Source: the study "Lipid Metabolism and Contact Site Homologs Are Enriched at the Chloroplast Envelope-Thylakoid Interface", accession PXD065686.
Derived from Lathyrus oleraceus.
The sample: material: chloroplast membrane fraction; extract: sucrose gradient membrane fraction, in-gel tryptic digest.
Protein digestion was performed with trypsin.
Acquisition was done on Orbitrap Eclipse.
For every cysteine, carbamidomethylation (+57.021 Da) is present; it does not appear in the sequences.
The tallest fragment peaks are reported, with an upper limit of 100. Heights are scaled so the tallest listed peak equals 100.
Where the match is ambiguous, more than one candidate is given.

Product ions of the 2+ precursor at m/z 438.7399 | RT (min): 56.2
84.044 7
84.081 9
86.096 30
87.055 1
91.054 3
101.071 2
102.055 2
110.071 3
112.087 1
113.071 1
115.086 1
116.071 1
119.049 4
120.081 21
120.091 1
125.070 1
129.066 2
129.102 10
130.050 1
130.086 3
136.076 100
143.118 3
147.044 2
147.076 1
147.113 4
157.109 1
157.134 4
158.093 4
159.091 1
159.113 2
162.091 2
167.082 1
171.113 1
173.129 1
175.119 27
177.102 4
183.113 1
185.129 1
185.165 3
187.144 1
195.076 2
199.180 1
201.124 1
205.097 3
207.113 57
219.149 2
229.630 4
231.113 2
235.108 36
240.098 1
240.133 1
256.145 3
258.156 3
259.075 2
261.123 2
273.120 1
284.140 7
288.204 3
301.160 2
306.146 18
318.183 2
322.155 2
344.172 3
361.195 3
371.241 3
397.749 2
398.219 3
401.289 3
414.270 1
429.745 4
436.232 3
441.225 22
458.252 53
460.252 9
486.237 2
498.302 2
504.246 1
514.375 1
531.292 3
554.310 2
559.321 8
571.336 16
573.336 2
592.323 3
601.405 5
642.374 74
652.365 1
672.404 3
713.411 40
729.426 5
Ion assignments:
m/z 86.096: imm L/I
m/z 112.087: imm R-NH3
m/z 136.076: imm Y
m/z 157.109: y1-H2O
m/z 157.134: int(AL-CO)
m/z 158.093: y1-NH3
m/z 159.091: imm W
m/z 175.119: y1
m/z 185.129: int(AL)
m/z 207.113: a2
m/z 235.108: b2
m/z 256.145: int(PW-CO)
m/z 284.140: int(PW)
m/z 306.146: b3
m/z 344.172: y2-NH3
m/z 361.195: y2
m/z 441.225: y3-NH3
m/z 458.252: y3
m/z 554.310: y4-NH3
m/z 571.336: y4
m/z 642.374: y5
m/z 713.411: y6
Peptide call: YAALPWR
Match confidence: almost certain
Modified residues: none | Theoretical neutral mass: 875.4654 Da | Error: -0.1 ppm | Explained intensity: 72% | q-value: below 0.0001 | From protein: NADP-dependent oxidoreductase domain-containing protein (KIW84_055380, A0A9D4X078) | Position in protein: 161-167 | Organism: Pisum sativum | Order not shown by the fragments: none